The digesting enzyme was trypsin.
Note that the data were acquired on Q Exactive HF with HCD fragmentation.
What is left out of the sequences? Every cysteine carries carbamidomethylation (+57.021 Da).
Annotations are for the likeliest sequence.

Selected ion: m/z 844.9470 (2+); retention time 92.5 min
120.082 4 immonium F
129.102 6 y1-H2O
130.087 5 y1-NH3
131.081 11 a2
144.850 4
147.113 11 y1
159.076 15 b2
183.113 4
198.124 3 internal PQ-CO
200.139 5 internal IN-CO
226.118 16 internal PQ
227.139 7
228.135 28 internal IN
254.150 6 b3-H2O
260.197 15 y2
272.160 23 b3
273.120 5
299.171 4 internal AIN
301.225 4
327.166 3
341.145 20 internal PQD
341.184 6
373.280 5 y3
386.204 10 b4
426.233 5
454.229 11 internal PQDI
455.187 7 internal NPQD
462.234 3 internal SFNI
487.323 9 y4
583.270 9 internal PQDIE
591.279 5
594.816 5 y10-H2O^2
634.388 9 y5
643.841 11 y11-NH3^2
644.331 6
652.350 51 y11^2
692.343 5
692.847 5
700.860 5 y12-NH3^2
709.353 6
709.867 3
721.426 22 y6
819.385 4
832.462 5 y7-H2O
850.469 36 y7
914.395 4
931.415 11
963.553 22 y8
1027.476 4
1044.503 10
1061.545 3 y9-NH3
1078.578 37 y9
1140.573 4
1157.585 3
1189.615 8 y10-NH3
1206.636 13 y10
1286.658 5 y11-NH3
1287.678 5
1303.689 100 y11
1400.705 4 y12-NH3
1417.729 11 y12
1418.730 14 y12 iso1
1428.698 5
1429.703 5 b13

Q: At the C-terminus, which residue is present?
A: K, lysine.

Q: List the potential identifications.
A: SAINPQDIESFNILK
Confidence: 99%